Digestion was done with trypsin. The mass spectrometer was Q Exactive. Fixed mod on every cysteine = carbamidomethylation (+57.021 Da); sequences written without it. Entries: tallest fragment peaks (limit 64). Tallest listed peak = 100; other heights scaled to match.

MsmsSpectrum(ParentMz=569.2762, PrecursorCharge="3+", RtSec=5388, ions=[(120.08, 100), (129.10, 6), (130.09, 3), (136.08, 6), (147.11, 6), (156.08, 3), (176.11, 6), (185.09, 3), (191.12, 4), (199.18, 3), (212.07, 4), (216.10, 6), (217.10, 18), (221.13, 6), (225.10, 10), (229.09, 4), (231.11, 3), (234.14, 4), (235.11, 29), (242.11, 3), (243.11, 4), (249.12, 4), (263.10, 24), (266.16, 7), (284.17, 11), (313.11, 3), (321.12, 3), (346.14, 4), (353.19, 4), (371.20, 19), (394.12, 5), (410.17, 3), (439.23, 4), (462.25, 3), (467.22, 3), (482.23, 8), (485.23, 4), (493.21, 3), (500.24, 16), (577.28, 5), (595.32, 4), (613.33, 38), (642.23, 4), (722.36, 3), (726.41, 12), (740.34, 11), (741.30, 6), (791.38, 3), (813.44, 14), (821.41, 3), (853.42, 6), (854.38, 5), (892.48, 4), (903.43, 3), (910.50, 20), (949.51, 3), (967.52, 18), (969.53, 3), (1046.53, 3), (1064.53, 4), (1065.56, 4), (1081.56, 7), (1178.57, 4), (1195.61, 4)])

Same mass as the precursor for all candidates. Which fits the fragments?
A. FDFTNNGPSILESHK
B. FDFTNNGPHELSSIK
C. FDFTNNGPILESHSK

The answer is A, FDFTNNGPSILESHK. The b and y ion matches total 14 for A, 9 for B and 11 for C.

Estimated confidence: 0.99
Peak identities:
120.08: F immonium
129.10: y(1)-H2O
130.09: y(1)-NH3
147.11: y(1)
185.09: internal PS
216.10: internal TN
221.13: internal FT-CO
225.10: internal SH
229.09: internal NN
231.11: internal FT-H2O
235.11: a(2)
242.11: y(4)-NH3++
249.12: internal FT
263.10: b(2)
266.16: y(2)-H2O
284.17: y(2)
353.19: y(3)-H2O
371.20: y(3)
410.17: b(3)
467.22: internal LESH
482.23: y(4)-H2O
493.21: b(4)-H2O
500.24: y(4)
595.32: y(5)-H2O
613.33: y(5)
722.36: y(13)++
726.41: y(6)
813.44: y(7)
892.48: y(8)-H2O
910.50: y(8)
949.51: y(9)-H2O
967.52: y(9)
1064.53: y(10)-NH3
1081.56: y(10)
1178.57: y(11)-NH3
1195.61: y(11)
Probably co-isolated: DNGM[Oxidation]HAVIIYDDLSK, charge 3, m/z 569.61; its peaks: y(2) 234.14, y(4) 462.25, y(5) 577.28, b(6) 642.23, y(6) 740.34, b(7) 741.30, y(7) 853.42, b(8) 854.38